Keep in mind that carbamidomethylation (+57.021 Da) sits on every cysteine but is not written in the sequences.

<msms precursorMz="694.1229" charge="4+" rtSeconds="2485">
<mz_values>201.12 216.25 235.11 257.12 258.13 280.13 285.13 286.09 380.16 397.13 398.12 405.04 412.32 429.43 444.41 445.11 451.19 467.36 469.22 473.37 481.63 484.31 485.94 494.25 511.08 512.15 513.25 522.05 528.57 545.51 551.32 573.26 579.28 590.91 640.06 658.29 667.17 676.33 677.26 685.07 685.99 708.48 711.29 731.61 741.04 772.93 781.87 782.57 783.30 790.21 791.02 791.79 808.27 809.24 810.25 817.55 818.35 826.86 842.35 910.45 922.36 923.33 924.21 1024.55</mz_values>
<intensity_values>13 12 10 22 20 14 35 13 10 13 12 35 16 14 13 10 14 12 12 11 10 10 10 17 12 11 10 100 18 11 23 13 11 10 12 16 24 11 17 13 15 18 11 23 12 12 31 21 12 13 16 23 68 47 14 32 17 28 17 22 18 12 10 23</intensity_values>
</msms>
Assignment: HFIAGIVK[Butyryl]HATSFTAVTNPTVNSYK (0.70)
Peak annotations:
m/z 235.11: b4 2+
m/z 257.12: a2
m/z 285.13: b2
m/z 380.16: b3-H2O or y3-NH3
m/z 397.13: y3
m/z 405.04: y7 2+
m/z 451.19: b4-H2O
m/z 469.22: b4
m/z 511.08: y4
m/z 711.29: y6
m/z 781.87: b14-H2O 2+
m/z 791.02: b14 2+
m/z 808.27: y7
m/z 817.55: b15-H2O 2+
m/z 922.36: y8
m/z 923.33: y8 isotope

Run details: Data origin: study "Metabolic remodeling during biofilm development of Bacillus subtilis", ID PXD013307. The sample was taken from Bacillus subtilis subsp. subtilis NCIB 3610 = ATCC 6051 = DSM 10. Sample details: strain: NCIB 3610; material: pellicle biofilm cells; time: 28 h. Enzyme: trypsin. Precursors were fragmented using HCD. Low-resolution MS/MS; allow 0.5 m/z on fragment masses.